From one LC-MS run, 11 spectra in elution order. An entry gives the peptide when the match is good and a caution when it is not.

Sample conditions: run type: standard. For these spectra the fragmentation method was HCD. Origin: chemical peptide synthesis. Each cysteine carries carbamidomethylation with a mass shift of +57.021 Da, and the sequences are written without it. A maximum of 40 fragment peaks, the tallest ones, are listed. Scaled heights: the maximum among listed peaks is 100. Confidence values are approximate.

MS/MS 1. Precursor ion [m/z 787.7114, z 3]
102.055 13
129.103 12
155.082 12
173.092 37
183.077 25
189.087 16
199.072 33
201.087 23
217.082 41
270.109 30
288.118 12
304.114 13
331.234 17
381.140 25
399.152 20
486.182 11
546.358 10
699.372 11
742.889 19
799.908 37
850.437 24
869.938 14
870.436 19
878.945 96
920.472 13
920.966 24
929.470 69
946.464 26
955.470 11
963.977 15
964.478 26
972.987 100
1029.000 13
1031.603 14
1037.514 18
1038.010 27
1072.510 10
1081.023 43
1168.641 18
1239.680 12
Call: EASESTGTNSSAAHNEELSKALK
Match confidence: confident, 99%
Close rivals: nothing close
Theoretical neutral mass: 2360.1092 Da | Mass error: +1.4 ppm
Fragment annotation: a_1 = 102.055, y_1-18 = 129.103, a_2 = 173.092, b_2-18 = 183.077, int. ST = 189.087, int. SE-18 = 199.072, b_2 = 201.087, int. SE = 217.082, b_3-18 = 270.109, b_3 = 288.118, int. SES = 304.114, y_3 = 331.234, b_4-18 = 399.152, b_5-18 = 486.182, y_5 = 546.358, y_13^2 = 699.372, y_14^2 = 742.889, y_15^2 = 799.908, y_16^2 = 850.437, y_17-18^2 = 869.938, y_17-17^2 = 870.436, y_17^2 = 878.945, y_18-18^2 = 920.472, y_18-17^2 = 920.966, y_18^2 = 929.470, y_19-18^2 = 963.977, y_19-17^2 = 964.478, y_19^2 = 972.987, y_20-17^2 = 1029.000, y_20^2 = 1037.514, y_20^2 M+1 = 1038.010, y_21-17^2 = 1072.510, y_21^2 = 1081.023, y_10 = 1168.641, y_11 = 1239.680

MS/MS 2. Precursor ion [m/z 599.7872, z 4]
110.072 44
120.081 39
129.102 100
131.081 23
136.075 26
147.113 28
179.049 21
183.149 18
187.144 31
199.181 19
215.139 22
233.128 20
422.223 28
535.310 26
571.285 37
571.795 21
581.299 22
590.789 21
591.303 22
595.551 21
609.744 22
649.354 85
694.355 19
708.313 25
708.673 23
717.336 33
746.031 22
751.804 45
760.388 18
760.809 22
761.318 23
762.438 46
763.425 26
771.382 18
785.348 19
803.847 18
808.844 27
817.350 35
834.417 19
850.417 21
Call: CGMKNHHPEQQSSLLNLSSTK
Match confidence: probable, 90%
Close rivals: nothing close
Theoretical neutral mass: 2395.1373 Da | Mass error: -7.3 ppm
Fragment annotation: Imm-H = 110.072, y_1-18 = 129.102, y_1 = 147.113, y_4 = 422.223, y_5 = 535.310, y_6 = 649.354, y_20^3 = 746.031, b_13^2 = 761.318, y_7 = 762.438, b_14-18^2 = 808.844

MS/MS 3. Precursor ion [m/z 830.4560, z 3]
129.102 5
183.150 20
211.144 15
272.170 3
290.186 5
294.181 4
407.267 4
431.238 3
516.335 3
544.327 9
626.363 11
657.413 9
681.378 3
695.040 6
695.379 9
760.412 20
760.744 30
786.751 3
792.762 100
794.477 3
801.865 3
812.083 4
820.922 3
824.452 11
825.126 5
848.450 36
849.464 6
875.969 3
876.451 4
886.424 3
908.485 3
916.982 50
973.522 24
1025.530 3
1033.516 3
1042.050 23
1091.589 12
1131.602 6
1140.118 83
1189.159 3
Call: LPPVHIHPAFARQAAQEPSAVPR
Match confidence: probable, 90%
Close rivals: nothing close
Theoretical neutral mass: 2488.3451 Da | Mass error: +0.4 ppm
Fragment annotation: a_2 = 183.150, b_2 = 211.144, y_2 = 272.170, b_3-18 = 290.186, int. PPV = 294.181, b_4 = 407.267, int. PPVH = 431.238, b_5 = 544.327, y_6 = 626.363, b_6 = 657.413, y_21^3 = 760.412, y_21^3 M+1 = 760.744, y_22^3 = 792.762, b_7 = 794.477, prec-18^3 = 824.452, y_16^2 = 848.450, y_17^2 = 916.982, y_18^2 = 973.522, y_10 = 1025.530, y_19^2 = 1042.050, y_20^2 = 1091.589, y_21-17^2 = 1131.602, y_21^2 = 1140.118

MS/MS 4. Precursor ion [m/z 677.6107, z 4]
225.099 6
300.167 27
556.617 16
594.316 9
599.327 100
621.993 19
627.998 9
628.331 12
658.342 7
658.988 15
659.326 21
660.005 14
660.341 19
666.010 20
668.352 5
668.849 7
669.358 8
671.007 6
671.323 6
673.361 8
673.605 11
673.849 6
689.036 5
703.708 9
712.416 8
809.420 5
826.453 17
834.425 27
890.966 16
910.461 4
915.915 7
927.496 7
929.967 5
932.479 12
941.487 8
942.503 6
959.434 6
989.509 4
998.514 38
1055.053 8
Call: SHAVLIHHRDISWDLTNLPQQAR
Match confidence: probable, 90%
Close rivals: nothing close
Theoretical neutral mass: 2706.4103 Da | Mass error: +1.3 ppm
Fragment annotation: b_2 = 225.099, y_5^2 = 300.167, b_14^3 = 556.617, b_15^3 = 594.316, y_5 = 599.327, b_16^3 = 627.998, b_16^3 M+1 = 628.331, b_17^3 = 666.010, prec-17^4 = 673.361, b_18^3 = 703.708, y_6 = 712.416, y_7-17 = 809.420, y_7 = 826.453, b_14^2 = 834.425, b_15^2 = 890.966, y_8 = 927.496, b_16-18^2 = 932.479, b_16^2 = 941.487, b_17-18^2 = 989.509, b_17^2 = 998.514, b_18^2 = 1055.053

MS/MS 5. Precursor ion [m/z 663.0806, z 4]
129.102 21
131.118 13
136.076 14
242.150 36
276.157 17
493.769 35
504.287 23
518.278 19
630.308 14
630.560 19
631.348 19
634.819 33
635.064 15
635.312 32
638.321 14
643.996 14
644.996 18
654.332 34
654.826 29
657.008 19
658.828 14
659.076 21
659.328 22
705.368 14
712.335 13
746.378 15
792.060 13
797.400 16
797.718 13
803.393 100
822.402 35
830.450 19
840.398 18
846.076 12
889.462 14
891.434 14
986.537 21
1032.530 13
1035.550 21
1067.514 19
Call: LQGDNLEERTEESLPILHSPDEK
Match confidence: possible, 60%
Close rivals: nothing close
Fragment annotation: y_1-18 = 129.102, b_2 = 242.150, y_2 = 276.157, y_9^2 = 518.278, prec-17^4 = 658.828, prec-17^4 M+1 = 659.076, prec-17^4 M+2 = 659.328, y_6 = 712.335, b_21^3 = 792.060, y_21^3 = 803.393, y_22^3 = 846.076, y_9 = 1035.550

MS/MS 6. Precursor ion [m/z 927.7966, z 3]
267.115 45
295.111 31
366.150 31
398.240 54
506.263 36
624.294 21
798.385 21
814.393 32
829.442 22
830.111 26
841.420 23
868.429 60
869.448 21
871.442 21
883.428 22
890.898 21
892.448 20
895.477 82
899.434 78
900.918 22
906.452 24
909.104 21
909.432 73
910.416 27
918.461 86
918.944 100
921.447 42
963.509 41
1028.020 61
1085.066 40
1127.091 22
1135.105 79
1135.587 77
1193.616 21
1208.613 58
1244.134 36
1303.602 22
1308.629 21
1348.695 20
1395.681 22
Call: MYAFTLESVELQQKPVNKDQCPR
Match confidence: probable, 90%
Close rivals: nothing close
Theoretical neutral mass: 2780.3626 Da | Mass error: +1.9 ppm
Fragment annotation: a_2 = 267.115, b_2 = 295.111, b_3 = 366.150, b_15^2 = 883.428, y_16^2 = 963.509, y_17^2 = 1028.020, y_19^2 = 1135.105, y_20^2 = 1208.613, y_21^2 = 1244.134

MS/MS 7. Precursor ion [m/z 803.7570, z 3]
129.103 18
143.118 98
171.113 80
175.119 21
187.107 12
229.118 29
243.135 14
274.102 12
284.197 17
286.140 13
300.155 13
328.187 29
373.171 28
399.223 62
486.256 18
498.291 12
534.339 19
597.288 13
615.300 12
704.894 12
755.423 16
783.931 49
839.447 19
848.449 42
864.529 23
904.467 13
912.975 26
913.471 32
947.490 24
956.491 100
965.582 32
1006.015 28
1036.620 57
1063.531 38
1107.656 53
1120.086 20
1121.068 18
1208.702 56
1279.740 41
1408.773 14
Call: AVLDVSEEGTEATAATTTKFIVR
Match confidence: confident, 99%
Close rivals: nothing close
Theoretical neutral mass: 2408.2435 Da | Mass error: +2.4 ppm
Fragment annotation: a_2 = 143.118, b_2 = 171.113, y_1 = 175.119, int. VS = 187.107, int. LD = 229.118, b_3 = 284.197, int. VLD = 328.187, int. EATA = 373.171, b_4 = 399.223, b_5 = 498.291, y_4 = 534.339, y_13^2 = 704.894, y_14^2 = 755.423, y_15^2 = 783.931, y_16-18^2 = 839.447, y_16^2 = 848.449, y_7 = 864.529, y_17-17^2 = 904.467, y_17^2 = 912.975, y_17^2 M+1 = 913.471, y_18-18^2 = 947.490, y_18^2 = 956.491, y_8 = 965.582, y_19^2 = 1006.015, y_9 = 1036.620, y_20^2 = 1063.531, y_10 = 1107.656, y_21^2 = 1120.086, y_11 = 1208.702, y_12 = 1279.740, y_13 = 1408.773

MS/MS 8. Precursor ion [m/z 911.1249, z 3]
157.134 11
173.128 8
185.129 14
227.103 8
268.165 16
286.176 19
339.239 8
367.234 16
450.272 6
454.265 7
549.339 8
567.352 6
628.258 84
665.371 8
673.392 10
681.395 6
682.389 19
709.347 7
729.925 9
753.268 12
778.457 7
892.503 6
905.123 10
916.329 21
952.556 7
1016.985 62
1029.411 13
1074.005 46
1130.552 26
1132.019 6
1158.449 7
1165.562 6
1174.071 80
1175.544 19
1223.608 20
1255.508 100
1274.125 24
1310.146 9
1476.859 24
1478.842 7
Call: LATVSLNPRPLNSLPELYCCEER
Match confidence: confident, 99%
Close rivals: nothing close
Theoretical neutral mass: 2730.3469 Da | Mass error: +2.2 ppm
Fragment annotation: a_2 = 157.134, b_2 = 185.129, int. PE = 227.103, b_3-18 = 268.165, b_3 = 286.176, b_4-18 = 367.234, b_5-18 = 454.265, b_6-18 = 567.352, y_9^2 = 628.258, int. PRPLNS = 665.371, b_13-18^2 = 673.392, b_7-18 = 681.395, b_13^2 = 682.389, b_14-18^2 = 729.925, y_5 = 753.268, b_8-18 = 778.457, prec-18^3 = 905.123, y_6 = 916.329, b_9 = 952.556, y_16^2 = 1016.985, y_7 = 1029.411, y_17^2 = 1074.005, y_18^2 = 1130.552, y_8 = 1158.449, y_19-17^2 = 1165.562, y_19^2 = 1174.071, y_20^2 = 1223.608, y_9 = 1255.508, y_21^2 = 1274.125, b_14 = 1476.859

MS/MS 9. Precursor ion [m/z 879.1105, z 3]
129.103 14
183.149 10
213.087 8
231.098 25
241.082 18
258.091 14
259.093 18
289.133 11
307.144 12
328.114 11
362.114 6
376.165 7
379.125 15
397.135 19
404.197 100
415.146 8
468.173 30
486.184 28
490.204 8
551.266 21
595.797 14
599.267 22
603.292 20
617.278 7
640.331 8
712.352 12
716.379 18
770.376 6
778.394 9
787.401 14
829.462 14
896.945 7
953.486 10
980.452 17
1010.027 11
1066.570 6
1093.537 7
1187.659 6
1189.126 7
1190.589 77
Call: EESSALLLNSCKIPLSDNLFPCK
Match confidence: confident, 99%
Close rivals: nothing close
Theoretical neutral mass: 2634.3033 Da | Mass error: +2.4 ppm
Fragment annotation: y_1-18 = 129.103, a_2 = 231.098, b_2-18 = 241.082, int. PC = 258.091, b_2 = 259.093, y_2-18 = 289.133, y_2 = 307.144, b_3-18 = 328.114, int. NSC = 362.114, int. SCK = 376.165, y_3 = 404.197, b_4-18 = 415.146, b_5-18 = 486.184, y_4 = 551.266, y_10^2 = 595.797, b_6-18 = 599.267, b_6 = 617.278, int. PLSDNL = 640.331, b_7-18 = 712.352, y_6 = 778.394, y_13-18^2 = 787.401, y_15^2 = 896.945, y_16^2 = 953.486, y_8 = 980.452, y_17^2 = 1010.027, y_18^2 = 1066.570, y_9 = 1093.537, y_21^2 = 1189.126, y_10 = 1190.589

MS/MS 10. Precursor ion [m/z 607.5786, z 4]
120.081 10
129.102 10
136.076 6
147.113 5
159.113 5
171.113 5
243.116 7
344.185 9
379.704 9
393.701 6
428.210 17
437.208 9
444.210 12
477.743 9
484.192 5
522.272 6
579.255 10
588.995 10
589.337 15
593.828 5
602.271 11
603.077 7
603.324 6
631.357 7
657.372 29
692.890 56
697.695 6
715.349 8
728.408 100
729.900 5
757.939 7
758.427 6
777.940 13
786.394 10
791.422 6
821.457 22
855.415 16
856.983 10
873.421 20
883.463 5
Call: PYHGFIASVAAVARADGLWGLQK
Match confidence: probable, 90%
Close rivals: nothing close
Theoretical neutral mass: 2426.2859 Da | Mass error: -0.2 ppm
Fragment annotation: Imm-F = 120.081, y_1-18 = 129.102, Imm-Y = 136.076, y_1 = 147.113, int. VA = 171.113, b_2-18 = 243.116, b_7^2 = 393.701, b_8-18^2 = 428.210, b_9-18^2 = 477.743, b_10^2 = 522.272, b_5 = 602.271, prec-18^4 = 603.077, prec-17^4 = 603.324, y_5 = 631.357, y_12^2 = 657.372, y_13^2 = 692.890, b_6 = 715.349, y_14^2 = 728.408, y_15^2 = 777.940, b_7 = 786.394, y_16^2 = 821.457, b_8-18 = 855.415, y_17^2 = 856.983, b_8 = 873.421

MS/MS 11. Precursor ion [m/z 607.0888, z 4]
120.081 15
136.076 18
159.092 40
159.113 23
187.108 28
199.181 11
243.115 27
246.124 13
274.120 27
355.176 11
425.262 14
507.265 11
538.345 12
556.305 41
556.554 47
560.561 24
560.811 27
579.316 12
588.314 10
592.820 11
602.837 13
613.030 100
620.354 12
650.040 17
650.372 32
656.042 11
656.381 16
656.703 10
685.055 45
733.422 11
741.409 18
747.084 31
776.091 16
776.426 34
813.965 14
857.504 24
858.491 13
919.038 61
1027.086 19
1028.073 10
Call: VSWSEPLANTKEIIGYVLHIR
Match confidence: probable, 90%
Close rivals: nothing close
Theoretical neutral mass: 2424.3165 Da | Mass error: +3.9 ppm
Fragment annotation: Imm-Y = 136.076, Imm-W = 159.092, a_2 = 159.113, b_2 = 187.108, int. SW-28 = 246.124, int. SW = 274.120, b_3-18 = 355.176, y_3 = 425.262, y_4 = 538.345, y_19^4 = 560.561, y_19^4 M+1 = 560.811, prec-17^4 = 602.837, y_16^3 = 613.030, y_17^3 = 656.042, y_17^3 M+1 = 656.381, y_18^3 = 685.055, y_19^3 = 747.084, y_20^3 = 776.091, y_20^3 M+1 = 776.426, y_14^2 = 813.965, y_7 = 857.504, y_16^2 = 919.038, y_18^2 = 1027.086